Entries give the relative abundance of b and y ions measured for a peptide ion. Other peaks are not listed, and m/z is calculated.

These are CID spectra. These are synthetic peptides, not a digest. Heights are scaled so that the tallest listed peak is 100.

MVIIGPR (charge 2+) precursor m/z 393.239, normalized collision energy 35
1. 654.430,6 [y6]
2. 555.361,100 [y5]
3. 514.306,3 [b5]
4. 457.284,22 [b4]
5. 442.277,36 [y4]
6. 344.200,25 [b3]
7. 329.193,38 [y3]
8. 278.184,8 [y5^2]
9. 272.172,4 [y2]
10. 231.116,52 [b2]

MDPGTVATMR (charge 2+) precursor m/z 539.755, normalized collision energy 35
1. 947.461,1 [y9]
2. 832.435,19 [y8]
3. 735.382,1 [y7]
4. 678.360,1 [y6]
5. 672.302,1 [b7]
6. 601.265,3 [b6]
7. 577.313,3 [y5]
8. 502.197,2 [b5]
9. 478.244,5 [y4]
10. 474.234,2 [y9^2]
11. 416.721,100 [y8^2]
12. 407.207,9 [y3]
13. 247.075,6 [b2]

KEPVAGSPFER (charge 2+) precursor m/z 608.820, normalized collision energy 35
1. 1088.537,11 [y10]
2. 1042.520,3 [b10]
3. 959.495,100 [y9]
4. 862.442,4 [y8]
5. 763.373,36 [y7]
6. 692.336,29 [y6]
7. 669.357,2 [b7]
8. 635.315,6 [y5]
9. 582.325,4 [b6]
10. 548.283,14 [y4]
11. 544.772,9 [y10^2]
12. 525.303,7 [b5]
13. 480.251,67 [y9^2]
14. 457.243,2 [b9^2]
15. 454.266,4 [b4]
16. 451.230,8 [y3]
17. 431.725,3 [y8^2]
18. 355.198,2 [b3]
19. 346.672,1 [y6^2]
20. 304.162,1 [y2]
21. 258.145,7 [b2]